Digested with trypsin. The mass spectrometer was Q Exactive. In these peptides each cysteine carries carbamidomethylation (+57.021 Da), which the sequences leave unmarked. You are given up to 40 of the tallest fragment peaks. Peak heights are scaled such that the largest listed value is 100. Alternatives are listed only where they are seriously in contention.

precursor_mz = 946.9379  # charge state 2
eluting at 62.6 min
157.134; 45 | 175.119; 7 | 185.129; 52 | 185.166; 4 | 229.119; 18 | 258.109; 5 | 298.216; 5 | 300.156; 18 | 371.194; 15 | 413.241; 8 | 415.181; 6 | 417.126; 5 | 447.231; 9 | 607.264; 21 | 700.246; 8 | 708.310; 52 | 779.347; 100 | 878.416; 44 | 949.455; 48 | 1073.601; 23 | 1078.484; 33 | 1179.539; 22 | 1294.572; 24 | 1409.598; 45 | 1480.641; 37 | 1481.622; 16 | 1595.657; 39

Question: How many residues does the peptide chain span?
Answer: Length: 18 residues.

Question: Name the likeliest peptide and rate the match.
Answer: {"AILDADDTEAVATCSANR": "firm, 99%"}

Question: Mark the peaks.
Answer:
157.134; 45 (a2) | 175.119; 7 (y1) | 185.129; 52 (b2) | 185.166; 4 (unknown) | 229.119; 18 (LD internal) | 258.109; 5 (unknown) | 298.216; 5 (b3) | 300.156; 18 (LDA internal) | 371.194; 15 (EAVA internal) | 413.241; 8 (b4) | 415.181; 6 (LDAD internal) | 417.126; 5 (DADD internal) | 447.231; 9 (y4) | 607.264; 21 (y5) | 700.246; 8 (unknown) | 708.310; 52 (y6) | 779.347; 100 (y7) | 878.416; 44 (y8) | 949.455; 48 (y9) | 1073.601; 23 (unknown) | 1078.484; 33 (y10) | 1179.539; 22 (y11) | 1294.572; 24 (y12) | 1409.598; 45 (y13) | 1480.641; 37 (y14) | 1481.622; 16 (unknown) | 1595.657; 39 (y15)

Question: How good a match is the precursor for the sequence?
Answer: Taking 946.9364 as the calculated m/z, the error equals +1.6 ppm.

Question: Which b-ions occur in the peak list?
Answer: b2, b3 and b4.

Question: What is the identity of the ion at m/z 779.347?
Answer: Peak at m/z 779.347, assigned y7: the last 7 residues (ATCSANR), charge 1+.